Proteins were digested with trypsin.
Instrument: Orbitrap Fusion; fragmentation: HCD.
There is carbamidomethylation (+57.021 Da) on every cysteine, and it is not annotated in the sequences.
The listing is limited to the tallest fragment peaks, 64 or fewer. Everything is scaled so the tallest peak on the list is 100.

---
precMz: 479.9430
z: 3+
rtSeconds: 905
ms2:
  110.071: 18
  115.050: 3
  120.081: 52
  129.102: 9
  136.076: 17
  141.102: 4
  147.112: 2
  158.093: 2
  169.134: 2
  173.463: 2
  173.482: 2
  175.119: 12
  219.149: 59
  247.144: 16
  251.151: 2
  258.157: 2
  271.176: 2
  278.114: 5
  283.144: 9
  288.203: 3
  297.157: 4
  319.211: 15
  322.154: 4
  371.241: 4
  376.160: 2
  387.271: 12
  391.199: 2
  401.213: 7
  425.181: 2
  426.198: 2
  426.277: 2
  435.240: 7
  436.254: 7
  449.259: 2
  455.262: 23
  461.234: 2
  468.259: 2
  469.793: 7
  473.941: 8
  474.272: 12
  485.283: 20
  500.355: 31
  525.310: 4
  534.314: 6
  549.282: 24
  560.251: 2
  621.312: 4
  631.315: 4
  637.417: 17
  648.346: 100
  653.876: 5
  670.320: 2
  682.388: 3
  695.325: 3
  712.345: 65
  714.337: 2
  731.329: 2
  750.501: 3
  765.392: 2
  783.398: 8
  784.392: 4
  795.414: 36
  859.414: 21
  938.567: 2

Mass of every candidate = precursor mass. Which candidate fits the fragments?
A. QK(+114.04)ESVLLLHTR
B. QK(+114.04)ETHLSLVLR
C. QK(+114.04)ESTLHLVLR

Option C: QK(+114.04)ESTLHLVLR. Ion matches (b and y): 5 for A, 7 for B and 11 for C.

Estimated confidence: 99%
Fragment matches: y1 at 175.12; y2 at 288.20; y3 at 387.27; y4 at 500.36; y5 at 637.42; y5^2+ at 319.21; y6 at 750.50; y7^2+ at 426.28; y8^2+ at 469.79; y9^2+ at 534.31; b6^2+ at 401.21; y1-17 at 158.09; y2-17 at 271.18; y9-18^2+ at 525.31; b5-18 at 670.32; b6-18 at 783.40; precursor-18^3+ at 473.94; precursor-17^3+ at 474.27; imm. H at 110.07